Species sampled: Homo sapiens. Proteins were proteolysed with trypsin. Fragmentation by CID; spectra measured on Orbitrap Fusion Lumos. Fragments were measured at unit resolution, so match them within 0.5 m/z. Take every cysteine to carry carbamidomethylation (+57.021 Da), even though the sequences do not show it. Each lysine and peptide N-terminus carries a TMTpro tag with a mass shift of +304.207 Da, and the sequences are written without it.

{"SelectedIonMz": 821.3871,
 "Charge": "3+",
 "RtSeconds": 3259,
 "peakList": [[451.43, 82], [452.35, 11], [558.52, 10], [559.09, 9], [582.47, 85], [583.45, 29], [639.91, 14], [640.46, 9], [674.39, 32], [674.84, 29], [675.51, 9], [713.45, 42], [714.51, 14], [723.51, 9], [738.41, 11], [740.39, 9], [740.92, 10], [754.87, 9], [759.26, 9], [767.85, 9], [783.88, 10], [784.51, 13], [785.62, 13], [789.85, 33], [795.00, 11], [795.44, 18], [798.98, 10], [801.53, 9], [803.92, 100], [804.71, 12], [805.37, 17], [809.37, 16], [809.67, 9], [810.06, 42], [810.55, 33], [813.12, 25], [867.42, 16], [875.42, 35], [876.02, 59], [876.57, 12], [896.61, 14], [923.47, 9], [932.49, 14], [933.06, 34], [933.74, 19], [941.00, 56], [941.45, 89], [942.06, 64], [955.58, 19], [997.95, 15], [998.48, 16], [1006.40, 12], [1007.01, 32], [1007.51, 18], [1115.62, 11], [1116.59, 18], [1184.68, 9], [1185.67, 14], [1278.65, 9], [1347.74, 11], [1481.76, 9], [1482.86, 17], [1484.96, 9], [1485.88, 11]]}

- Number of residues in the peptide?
  It has 17 residues.

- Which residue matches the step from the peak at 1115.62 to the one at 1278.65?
  Difference 163.03, in line with tyrosine (Y) (residue mass 163.06).

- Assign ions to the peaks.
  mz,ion
451.43,y1
582.47,y2
713.45,y3
955.58,y5
1115.62,y6
558.52,y6++
1278.65,y7
639.91,y7++
740.39,y9++
783.88,y10++
942.06,y14++
738.41,b5
809.37,b6
896.61,b7
1184.68,b10
1347.74,b11
674.39,b11++
875.42,b14++
941.00,b15++
1006.40,b16++
452.35,y1 isotope
583.45,y2 isotope
714.51,y3 isotope

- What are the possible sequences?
  SSTSAASSSNYCNQMMK
Match confidence: very strong

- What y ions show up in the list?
  y1, y2, y3, y5, y6, y7, y9, y10 and y14.

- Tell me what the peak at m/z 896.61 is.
  At m/z 896.61: b7, corresponding to the first 7 residues (SSTSAAS), charge 1+.

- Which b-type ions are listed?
  b5, b6, b7, b10, b11, b14, b15 and b16.

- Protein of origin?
  Ribonuclease pancreatic (RNASE1, P61823, Bos taurus), residues 41 to 57.